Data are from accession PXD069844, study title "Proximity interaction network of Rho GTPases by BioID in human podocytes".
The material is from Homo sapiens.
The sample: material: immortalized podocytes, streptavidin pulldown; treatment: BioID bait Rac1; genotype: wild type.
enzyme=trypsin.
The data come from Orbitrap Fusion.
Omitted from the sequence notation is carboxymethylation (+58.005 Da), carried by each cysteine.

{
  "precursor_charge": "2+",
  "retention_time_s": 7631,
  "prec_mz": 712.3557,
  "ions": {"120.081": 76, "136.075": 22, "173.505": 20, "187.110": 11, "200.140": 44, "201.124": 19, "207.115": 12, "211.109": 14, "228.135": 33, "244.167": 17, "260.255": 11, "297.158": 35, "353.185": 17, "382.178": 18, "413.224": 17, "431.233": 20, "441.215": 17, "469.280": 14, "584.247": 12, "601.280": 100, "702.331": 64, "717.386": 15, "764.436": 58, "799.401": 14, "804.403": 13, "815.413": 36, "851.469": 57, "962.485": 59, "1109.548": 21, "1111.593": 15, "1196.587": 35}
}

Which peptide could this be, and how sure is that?
NLSFFLTPPCAR
P(correct): 0.99

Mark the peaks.
601.280,y5
702.331,y6
815.413,y7
962.485,y8
1109.548,y9
1196.587,y10
228.135,b2
584.247,y5-NH3
211.109,b2-NH3
297.158,b3-H2O
200.140,a2
201.124,internal LS
382.178,internal SFF
120.081,immonium F